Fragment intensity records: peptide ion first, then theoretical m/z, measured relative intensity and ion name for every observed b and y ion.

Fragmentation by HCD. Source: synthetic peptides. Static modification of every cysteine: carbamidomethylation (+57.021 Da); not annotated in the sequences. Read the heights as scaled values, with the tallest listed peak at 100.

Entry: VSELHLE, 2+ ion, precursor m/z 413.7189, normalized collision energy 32
148.06	5	y(1)
187.11	21	b(2)
261.14	9	y(2)
398.20	88	y(3)
511.29	29	y(4)
566.29	2	b(5)
640.33	22	y(5)
727.36	100	y(6)

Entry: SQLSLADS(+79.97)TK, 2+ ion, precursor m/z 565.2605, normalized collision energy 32
147.11	14	y(1)
216.10	100	b(2)
248.16	6	y(2)
329.18	11	b(3)
401.17	5	y(7)++
415.16	3	y(3)
416.21	2	b(4)
601.22	14	y(5)
714.31	9	y(6)
801.34	34	y(7)
914.42	33	y(8)

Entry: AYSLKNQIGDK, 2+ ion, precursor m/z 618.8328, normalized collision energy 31
147.11	47	y(1)
235.11	53	b(2)
262.14	19	y(2)
319.16	48	y(3)
322.14	51	b(3)
401.72	19	y(7)++
403.21	3	b(7)++
432.25	21	y(4)
458.27	20	y(8)++
501.78	100	y(9)++
560.30	11	y(5)
583.31	63	y(10)++
674.35	64	y(6)
677.36	7	b(6)
802.44	69	y(7)
805.42	13	b(7)
915.53	33	y(8)
918.50	7	b(8)
975.53	4	b(9)
1002.56	87	y(9)
1090.55	10	b(10)